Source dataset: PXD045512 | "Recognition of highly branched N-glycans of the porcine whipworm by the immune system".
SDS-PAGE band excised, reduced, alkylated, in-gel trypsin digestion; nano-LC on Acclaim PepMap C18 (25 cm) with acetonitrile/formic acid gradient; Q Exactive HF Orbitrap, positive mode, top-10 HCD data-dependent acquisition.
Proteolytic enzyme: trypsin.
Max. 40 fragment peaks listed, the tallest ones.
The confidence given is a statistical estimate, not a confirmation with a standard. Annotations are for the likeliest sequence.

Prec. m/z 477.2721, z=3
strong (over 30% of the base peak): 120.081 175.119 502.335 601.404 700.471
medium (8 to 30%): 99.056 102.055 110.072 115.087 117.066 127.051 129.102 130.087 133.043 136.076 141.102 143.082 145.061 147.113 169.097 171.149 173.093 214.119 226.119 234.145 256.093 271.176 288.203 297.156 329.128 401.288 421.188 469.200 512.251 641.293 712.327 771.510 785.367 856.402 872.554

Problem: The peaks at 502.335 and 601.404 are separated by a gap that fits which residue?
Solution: Taking the difference yields 99.069, in agreement with valine (V), residue mass 99.068.

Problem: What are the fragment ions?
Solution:
175.119: y1
288.203: y2
401.288: y3
502.335: y4
601.404: y5
700.471: y6
771.510: y7
872.554: y8
145.061: b2
271.176: y2-NH3
127.051: b2-H2O
256.093: b3-H2O
469.200: b6-H2O
641.293: b8-H2O
712.327: b9-H2O
117.066: a2
115.087: internal AA-CO
143.082: internal AA
173.093: internal AT
214.119: internal AAA
102.055: E immonium

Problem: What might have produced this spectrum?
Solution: GSEAAAATAVVTLLR (prob. 99%)